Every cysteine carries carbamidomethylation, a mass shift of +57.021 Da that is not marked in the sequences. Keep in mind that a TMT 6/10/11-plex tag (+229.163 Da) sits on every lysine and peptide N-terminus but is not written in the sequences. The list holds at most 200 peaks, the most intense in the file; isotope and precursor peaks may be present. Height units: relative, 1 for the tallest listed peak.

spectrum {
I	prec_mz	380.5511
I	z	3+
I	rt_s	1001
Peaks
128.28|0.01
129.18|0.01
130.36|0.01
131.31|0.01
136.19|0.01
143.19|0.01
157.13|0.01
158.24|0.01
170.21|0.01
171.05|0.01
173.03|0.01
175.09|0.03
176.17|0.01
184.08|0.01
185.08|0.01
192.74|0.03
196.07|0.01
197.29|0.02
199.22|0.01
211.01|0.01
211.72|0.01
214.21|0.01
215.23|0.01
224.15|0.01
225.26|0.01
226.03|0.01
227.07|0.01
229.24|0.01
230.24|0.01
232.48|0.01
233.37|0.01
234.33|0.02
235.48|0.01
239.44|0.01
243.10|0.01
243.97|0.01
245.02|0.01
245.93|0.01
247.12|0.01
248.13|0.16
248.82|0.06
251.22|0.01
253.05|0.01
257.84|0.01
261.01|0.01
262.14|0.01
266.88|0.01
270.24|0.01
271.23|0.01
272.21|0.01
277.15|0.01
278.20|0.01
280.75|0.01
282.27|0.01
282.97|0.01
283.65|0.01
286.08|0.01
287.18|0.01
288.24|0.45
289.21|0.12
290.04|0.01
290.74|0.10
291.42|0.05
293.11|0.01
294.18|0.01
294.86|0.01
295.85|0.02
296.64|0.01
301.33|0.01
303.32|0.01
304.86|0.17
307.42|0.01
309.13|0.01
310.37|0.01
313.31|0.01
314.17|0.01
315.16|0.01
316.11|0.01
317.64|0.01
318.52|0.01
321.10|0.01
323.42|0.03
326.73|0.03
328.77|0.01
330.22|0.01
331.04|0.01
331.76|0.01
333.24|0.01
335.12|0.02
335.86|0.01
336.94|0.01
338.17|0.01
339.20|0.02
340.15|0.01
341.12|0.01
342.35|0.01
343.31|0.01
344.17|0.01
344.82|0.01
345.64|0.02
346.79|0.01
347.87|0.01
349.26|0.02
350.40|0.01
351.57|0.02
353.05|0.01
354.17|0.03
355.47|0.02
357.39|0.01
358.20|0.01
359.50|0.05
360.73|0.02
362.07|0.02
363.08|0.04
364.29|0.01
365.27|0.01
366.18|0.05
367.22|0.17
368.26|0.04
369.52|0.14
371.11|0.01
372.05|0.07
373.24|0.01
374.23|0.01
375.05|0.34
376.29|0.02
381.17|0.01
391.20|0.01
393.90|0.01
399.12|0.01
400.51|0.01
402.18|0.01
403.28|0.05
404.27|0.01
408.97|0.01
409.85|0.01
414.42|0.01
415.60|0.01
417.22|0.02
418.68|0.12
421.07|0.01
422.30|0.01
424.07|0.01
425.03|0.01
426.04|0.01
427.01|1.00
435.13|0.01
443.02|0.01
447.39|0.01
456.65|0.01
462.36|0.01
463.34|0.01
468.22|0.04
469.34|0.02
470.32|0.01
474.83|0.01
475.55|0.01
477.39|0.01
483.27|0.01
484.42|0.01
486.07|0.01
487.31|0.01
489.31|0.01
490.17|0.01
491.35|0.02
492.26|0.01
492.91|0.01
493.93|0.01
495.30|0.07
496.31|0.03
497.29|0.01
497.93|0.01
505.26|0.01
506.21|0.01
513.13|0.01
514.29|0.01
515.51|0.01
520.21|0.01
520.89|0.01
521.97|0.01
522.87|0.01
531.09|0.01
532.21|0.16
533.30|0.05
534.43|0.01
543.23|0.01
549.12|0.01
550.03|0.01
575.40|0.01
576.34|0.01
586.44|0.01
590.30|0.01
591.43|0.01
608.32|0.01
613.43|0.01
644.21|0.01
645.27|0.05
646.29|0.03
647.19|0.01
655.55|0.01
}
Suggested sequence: HQLEDLR
Confidence in the match: almost certain
Molecular formula: C46[13C]4H83N14[15N]O15; Theoretical neutral mass: 1138.6298 Da; Matched intensity: 54%; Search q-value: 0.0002; From protein: RNA-binding protein 12B (RBM12B, Q8IXT5); Protein positions: 529-535; Neutral mass: 1138.631 Da
Identified fragments: y1 = 175.09; y2 = 288.24; y3 = 403.28; y4 = 532.21; y5 = 645.27; y5++ = 323.42; b1 = 367.22; b2 = 495.30; b2++ = 248.13; b3++ = 304.86; b4++ = 369.52; b5++ = 427.01; b1 13C = 368.26; y3 13C = 404.27; b2 13C = 496.31; y4 13C = 533.30

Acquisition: The specimen is from Homo sapiens. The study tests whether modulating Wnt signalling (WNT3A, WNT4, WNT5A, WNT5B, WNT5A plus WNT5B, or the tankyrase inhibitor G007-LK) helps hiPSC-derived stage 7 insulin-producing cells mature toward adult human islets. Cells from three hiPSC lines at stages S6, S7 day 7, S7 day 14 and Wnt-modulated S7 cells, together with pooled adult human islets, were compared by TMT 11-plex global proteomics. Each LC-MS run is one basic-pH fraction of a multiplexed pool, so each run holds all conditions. Recorded for this sample: run type: fraction series; material: hiPSC-derived pancreatic endocrine cells and adult pancreatic islets (mixed in TMT pool); extract: basic pH reversed-phase peptide fraction. The proteins underwent trypsin digestion. Run on Orbitrap Fusion, fragmented with CID. Fragments were measured at unit resolution, so match them within 0.5 m/z.